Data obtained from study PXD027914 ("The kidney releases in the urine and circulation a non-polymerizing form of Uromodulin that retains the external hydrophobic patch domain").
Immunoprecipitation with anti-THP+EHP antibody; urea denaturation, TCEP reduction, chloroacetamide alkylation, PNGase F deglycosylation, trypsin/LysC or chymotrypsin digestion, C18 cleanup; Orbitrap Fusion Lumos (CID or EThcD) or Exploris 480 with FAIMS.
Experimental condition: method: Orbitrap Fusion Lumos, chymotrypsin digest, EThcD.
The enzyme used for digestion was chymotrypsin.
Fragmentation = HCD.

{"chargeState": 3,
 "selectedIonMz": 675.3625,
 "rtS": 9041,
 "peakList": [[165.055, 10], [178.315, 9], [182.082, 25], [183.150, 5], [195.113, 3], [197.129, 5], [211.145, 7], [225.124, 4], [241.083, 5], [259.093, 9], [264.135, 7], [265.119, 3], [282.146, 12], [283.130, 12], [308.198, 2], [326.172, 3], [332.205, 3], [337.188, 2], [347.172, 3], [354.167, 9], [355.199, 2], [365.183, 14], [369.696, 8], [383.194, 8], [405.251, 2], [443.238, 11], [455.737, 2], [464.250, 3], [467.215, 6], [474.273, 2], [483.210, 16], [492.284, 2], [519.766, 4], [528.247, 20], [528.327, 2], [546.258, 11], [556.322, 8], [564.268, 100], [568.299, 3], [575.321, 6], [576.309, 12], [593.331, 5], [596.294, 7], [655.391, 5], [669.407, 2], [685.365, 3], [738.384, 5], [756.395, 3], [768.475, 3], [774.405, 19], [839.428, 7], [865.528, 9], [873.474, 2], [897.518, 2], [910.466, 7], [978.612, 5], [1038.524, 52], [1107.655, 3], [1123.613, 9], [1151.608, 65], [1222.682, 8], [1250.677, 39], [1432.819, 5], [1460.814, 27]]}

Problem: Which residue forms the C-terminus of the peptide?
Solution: Y (tyrosine).

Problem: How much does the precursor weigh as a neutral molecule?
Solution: First m/z − 1.00728, then × 3: 2023.066 Da.

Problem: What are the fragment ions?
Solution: 564.268 is y5; 1151.608 is b10; 1038.524 is b9; 1250.677 is b11; 1460.814 is b13; 182.082 is y1; 774.405 is y7; 483.210 is b4; 282.146 is int PPS; 283.130 is y2; 576.309 is b10^2; 546.258 is y5-18; 443.238 is int SRAQ; 354.167 is b3; 259.093 is int EE; 1123.613 is a10; 1222.682 is a11; 383.194 is int PPST; 910.466 is b8; 596.294 is b5; 839.428 is b7; 211.145 is int PL; 264.135 is int PPS-18; 467.215 is y4; 197.129 is a2; 1432.819 is a13; 593.331 is int PLPPST; 183.150 is int PL-28; 241.083 is int EE-18; 519.766 is b9^2; 225.124 is b2; 568.299 is a5; 195.113 is int PP; 756.395 is y7-18; 326.172 is a3; 265.119 is y2-18; 308.198 is int PLP; 455.737 is b8^2; 492.284 is int PLPPS; 873.474 is y8; 405.251 is int PLPP

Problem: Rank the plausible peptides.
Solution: [-17.0265]-QLEEISRAQLVPLPPSTY
How sure: 99%